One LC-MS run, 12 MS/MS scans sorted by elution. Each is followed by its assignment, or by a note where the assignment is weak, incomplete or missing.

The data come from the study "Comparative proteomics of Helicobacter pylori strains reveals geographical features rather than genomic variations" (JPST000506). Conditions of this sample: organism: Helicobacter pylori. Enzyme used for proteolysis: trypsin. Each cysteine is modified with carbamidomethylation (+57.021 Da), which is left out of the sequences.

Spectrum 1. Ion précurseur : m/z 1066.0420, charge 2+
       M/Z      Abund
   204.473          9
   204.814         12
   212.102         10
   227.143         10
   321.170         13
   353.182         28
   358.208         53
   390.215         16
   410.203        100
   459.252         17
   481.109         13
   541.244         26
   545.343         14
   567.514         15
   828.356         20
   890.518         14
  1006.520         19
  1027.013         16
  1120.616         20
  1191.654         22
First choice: (pyro)-QIQGMSAELAIASLEFTPNK
ID confidence: 0.90
Modified residues: cyclisation to pyroglutamate on the N-terminus
Mass error: +1.3 ppm
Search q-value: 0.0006
Protein match: Large ribosomal subunit protein uL22 (rplV, A0A0B2E3S9)
Protein's organism: Helicobacter pylori
Precursor neutral mass: 2130.069 Da
Residues the ladder does not order: Q1-Q3, S6-E8, L9-I11, A12-F16, P18-K20
Peak labels: y3 at 358.21 | y4 at 459.25 | y9 at 1006.52 | b3 at 353.18 | b4 at 410.20 | b5 at 541.24 | b8 at 828.36 | int PN at 212.10

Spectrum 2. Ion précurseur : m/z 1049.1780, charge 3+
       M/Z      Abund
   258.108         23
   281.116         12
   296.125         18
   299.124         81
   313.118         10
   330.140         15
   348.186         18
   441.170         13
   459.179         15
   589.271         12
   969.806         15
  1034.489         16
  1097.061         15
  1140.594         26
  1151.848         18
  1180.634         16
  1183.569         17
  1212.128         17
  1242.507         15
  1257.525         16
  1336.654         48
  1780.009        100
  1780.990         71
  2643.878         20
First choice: SNQEYTFQTEINQLLDLM(ox)IHSLYSNK
ID confidence: 0.60
Precursor neutral mass: 3144.512 Da
Peak labels: y3 at 348.19 | y11 at 1336.65 | b3 at 330.14 | b4 at 459.18 | b3-NH3 at 313.12 | b4-H2O at 441.17

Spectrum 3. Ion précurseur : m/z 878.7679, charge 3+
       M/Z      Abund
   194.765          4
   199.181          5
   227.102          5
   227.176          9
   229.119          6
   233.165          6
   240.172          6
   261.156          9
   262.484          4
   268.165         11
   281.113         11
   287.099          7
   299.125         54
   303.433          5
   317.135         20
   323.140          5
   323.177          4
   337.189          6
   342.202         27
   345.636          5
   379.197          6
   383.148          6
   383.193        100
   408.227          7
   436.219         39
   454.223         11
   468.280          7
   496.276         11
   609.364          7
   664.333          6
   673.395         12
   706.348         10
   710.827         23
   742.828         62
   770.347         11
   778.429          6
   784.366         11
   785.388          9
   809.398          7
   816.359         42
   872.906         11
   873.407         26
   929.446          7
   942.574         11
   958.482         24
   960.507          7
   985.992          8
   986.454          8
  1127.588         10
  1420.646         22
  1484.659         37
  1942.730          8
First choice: (pyro)-QGLPGLDLIIFPEYSTHGIM(ox)YDR
ID confidence: 0.90
Modified residues: cyclisation to pyroglutamate on the N-terminus and oxidation on M20
Mass error: -0.6 ppm
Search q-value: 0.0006
Protein match: Aliphatic amidase (amiE, O25067)
Protein's organism: Helicobacter pylori
Precursor neutral mass: 2633.282 Da
Residues the ladder does not order: Q1-P4, L6-D7, P12-H17, G18-R23
Peak labels: y6 at 770.35 | y12 at 1484.66 | y12^2+ at 742.83 | y13^2+ at 816.36 | y14^2+ at 872.91 | y15^2+ at 929.45 | y16^2+ at 985.99 | b4 at 379.20 | b5 at 436.22 | b7 at 664.33 | y6-CH4SO at 706.35 | y12-CH4SO at 1420.65 | y12-CH4SO^2+ at 710.83 | y13-CH4SO^2+ at 784.37 | a5 at 408.23 | int GLP at 268.17 | int LDL at 342.20 | int PGLD at 383.19 | int PGLDL at 496.28 | int PGLDLI at 609.36

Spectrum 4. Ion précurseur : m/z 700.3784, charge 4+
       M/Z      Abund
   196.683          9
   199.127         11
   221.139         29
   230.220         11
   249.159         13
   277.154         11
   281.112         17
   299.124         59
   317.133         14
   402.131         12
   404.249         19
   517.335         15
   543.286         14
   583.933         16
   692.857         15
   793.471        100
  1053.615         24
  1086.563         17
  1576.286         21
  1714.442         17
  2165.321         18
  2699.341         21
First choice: LGIENKPAFDISAACTGFIYLLSVAK
ID confidence: 0.60
Precursor neutral mass: 2797.484 Da
Peak labels: y4 at 404.25 | y5 at 517.34 | y7 at 793.47 | y9 at 1053.62 | b10^2+ at 543.29

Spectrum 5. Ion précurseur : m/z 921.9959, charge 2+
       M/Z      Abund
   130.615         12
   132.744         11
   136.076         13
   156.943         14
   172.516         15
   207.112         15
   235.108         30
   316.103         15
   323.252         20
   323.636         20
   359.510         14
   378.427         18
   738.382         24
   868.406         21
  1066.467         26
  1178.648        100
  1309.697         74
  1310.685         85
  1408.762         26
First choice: YAISVMNTLLAYLNTR
ID confidence: 0.90
Modified residues: none
Mass error: +3.4 ppm
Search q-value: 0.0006
Precursor neutral mass: 1841.977 Da
Residues the ladder does not order: Y1-A2, I3-S4, N7-R16
Peak labels: y10 at 1178.65 | y11 at 1309.70 | y12 at 1408.76 | b2 at 235.11 | a2 at 207.11 | imm Y at 136.08

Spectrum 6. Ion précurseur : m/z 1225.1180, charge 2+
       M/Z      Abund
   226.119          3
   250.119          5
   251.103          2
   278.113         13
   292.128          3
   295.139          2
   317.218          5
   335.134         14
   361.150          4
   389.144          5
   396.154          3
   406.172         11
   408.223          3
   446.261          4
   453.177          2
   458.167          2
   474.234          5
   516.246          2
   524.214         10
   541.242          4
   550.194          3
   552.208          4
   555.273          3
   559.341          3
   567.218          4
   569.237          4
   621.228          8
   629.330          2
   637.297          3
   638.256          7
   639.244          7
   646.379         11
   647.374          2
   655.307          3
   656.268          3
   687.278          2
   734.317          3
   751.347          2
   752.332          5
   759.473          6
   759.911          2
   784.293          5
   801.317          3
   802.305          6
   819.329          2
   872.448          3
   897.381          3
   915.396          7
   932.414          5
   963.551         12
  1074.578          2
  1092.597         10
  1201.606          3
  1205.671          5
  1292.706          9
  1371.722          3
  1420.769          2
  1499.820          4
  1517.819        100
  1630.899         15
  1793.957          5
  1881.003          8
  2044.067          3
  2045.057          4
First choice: NYGAYSYLPQSIEGFLSLEGLK
ID confidence: 0.99
Modified residues: none
Mass error: +0.1 ppm
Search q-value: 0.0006
Precursor neutral mass: 2448.221 Da
Residues the ladder does not order: N1-Y2, G14-L16, G20-K22
Peak labels: y3 at 317.22 | y4 at 446.26 | y5 at 559.34 | y6 at 646.38 | y9 at 963.55 | y10 at 1092.60 | y11 at 1205.67 | y12 at 1292.71 | y13 at 1420.77 | y14 at 1517.82 | y15 at 1630.90 | y16 at 1793.96 | y17 at 1881.00 | y18 at 2044.07 | b2 at 278.11 | b3 at 335.13 | b4 at 406.17 | b5 at 569.24 | b6 at 656.27 | b7 at 819.33 | b8 at 932.41 | y10-H2O at 1074.58 | y14-H2O at 1499.82 | b4-NH3 at 389.14 | b5-NH3 at 552.21 | b6-H2O at 638.26 | b6-NH3 at 639.24 | b7-H2O at 801.32 | b7-NH3 at 802.31 | b8-NH3 at 915.40 | a2 at 250.12 | a5 at 541.24 | int PQ at 226.12 | int YS at 251.10 | int YGA at 292.13 | int PQSIE at 555.27 | y18 isotope at 2045.06

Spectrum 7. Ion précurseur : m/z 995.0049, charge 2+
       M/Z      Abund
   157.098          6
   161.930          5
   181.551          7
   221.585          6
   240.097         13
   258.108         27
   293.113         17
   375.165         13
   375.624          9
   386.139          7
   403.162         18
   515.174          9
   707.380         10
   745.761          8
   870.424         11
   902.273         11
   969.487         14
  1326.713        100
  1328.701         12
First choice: EQYEIPFIVYANDLFK
ID confidence: 0.90
Modified residues: none
Mass error: +1.1 ppm
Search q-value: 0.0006
Precursor neutral mass: 1987.995 Da
Residues the ladder does not order: E1-Q2, Y3-I5, P6-I8, A11-K16
Peak labels: y6 at 707.38 | y7 at 870.42 | y8 at 969.49 | y11 at 1326.71 | b2 at 258.11 | b2-H2O at 240.10 | b3-H2O at 403.16 | int YE at 293.11

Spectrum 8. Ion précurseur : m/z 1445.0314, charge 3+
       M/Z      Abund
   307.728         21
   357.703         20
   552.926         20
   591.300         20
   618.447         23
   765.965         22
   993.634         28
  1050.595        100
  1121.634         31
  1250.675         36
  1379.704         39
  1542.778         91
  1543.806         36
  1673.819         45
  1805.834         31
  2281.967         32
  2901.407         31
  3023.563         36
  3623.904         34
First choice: NSLDESVELFELAQNDNDETTLSLLYEEAPILEHSVQK
ID confidence: 0.55
Precursor neutral mass: 4332.072 Da
Peak labels: y9 at 1050.60 | y10 at 1121.63 | y11 at 1250.68 | y13 at 1542.78 | y29^2+ at 1673.82

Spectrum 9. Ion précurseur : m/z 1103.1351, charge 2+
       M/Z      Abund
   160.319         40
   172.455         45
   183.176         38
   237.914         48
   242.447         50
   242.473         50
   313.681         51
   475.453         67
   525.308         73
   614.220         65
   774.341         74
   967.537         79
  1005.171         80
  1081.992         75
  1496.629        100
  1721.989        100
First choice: ALADLVASISVVVNSQIHIQK
ID confidence: 0.60
Precursor neutral mass: 2204.256 Da
Peak labels: y4 at 525.31 | y8 at 967.54 | y16 at 1721.99

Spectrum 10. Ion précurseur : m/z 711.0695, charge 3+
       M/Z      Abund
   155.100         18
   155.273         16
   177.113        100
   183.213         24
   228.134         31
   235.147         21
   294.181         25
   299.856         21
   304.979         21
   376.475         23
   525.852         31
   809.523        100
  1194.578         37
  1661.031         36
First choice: RALLEILKLFYENFSFK
ID confidence: 0.90
Modified residues: none
Mass error: -0.5 ppm
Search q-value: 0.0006
Protein match: Beta sliding clamp (dnaN, O25242)
Protein's organism: Helicobacter pylori
Precursor neutral mass: 2130.187 Da
Residues the ladder does not order: R1-L7, F10-S15, F16-K17
Peak labels: y2 at 294.18 | y9 at 1194.58 | b7 at 809.52 | b9^2+ at 525.85

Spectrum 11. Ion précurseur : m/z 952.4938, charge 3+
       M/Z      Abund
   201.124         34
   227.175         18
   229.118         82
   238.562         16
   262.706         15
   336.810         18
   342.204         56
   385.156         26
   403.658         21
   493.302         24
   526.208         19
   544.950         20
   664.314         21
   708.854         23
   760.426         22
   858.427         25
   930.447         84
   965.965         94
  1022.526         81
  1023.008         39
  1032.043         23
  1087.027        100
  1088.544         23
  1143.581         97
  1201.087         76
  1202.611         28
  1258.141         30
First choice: DLLLDIEIAPCEIVRDDDNLALSSR
ID confidence: 0.90
Modified residues: only the fixed ones
Mass error: +7.5 ppm
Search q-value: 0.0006
Protein match: Pantothenate synthetase (panC, P56061)
Protein's organism: Helicobacter pylori
Precursor neutral mass: 2854.460 Da
Residues the ladder does not order: D1-L2, P10-D18, N19-R25
Peak labels: y7 at 760.43 | y16^2+ at 930.45 | y17^2+ at 965.97 | y18^2+ at 1022.53 | y19^2+ at 1087.03 | y20^2+ at 1143.58 | y21^2+ at 1201.09 | b2 at 229.12 | b3 at 342.20 | y8-NH3 at 858.43 | a2 at 201.12 | int LL at 227.18

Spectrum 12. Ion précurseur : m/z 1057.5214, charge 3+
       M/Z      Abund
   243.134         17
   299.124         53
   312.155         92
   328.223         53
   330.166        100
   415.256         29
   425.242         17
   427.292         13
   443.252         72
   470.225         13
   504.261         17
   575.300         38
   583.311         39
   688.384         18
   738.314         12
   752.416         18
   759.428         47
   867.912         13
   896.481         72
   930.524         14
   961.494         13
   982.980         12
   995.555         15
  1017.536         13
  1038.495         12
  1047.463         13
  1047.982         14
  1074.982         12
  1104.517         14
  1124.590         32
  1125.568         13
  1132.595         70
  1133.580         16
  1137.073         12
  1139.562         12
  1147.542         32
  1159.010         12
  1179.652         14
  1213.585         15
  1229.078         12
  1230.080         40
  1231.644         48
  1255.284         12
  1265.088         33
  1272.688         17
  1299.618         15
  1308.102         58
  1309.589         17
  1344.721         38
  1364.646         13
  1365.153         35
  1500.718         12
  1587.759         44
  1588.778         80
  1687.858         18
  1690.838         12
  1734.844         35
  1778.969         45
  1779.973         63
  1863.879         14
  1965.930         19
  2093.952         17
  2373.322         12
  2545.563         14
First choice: LSELLSAYSIETEFSNDFEVHALAELDK
ID confidence: 0.99
Modified residues: none
Mass error: +2.5 ppm
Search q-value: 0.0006
Protein match: UDP-3-O-acylglucosamine N-acyltransferase (lpxD, Q9ZMN6)
Protein's organism: Helicobacter pylori
Precursor neutral mass: 3169.542 Da
Residues the ladder does not order: L1-E3, S6-A7, S9-I10, N16-F18, E25-K28
Peak labels: y4 at 504.26 | y5 at 575.30 | y6 at 688.38 | y7 at 759.43 | y8 at 896.48 | y9 at 995.56 | y10 at 1124.59 | y13 at 1500.72 | y14 at 1587.76 | y15 at 1734.84 | y15^2+ at 867.91 | y16 at 1863.88 | y17^2+ at 982.98 | y18 at 2093.95 | y20^2+ at 1147.54 | y21^2+ at 1229.08 | y23^2+ at 1308.10 | y24^2+ at 1364.65 | b3 at 330.17 | b4 at 443.25 | y18-H2O^2+ at 1038.50 | y23-NH3^2+ at 1299.62 | b3-H2O at 312.16 | b4-H2O at 425.24 | a4 at 415.26 | int EL at 243.13 | y24^2+ isotope at 1365.15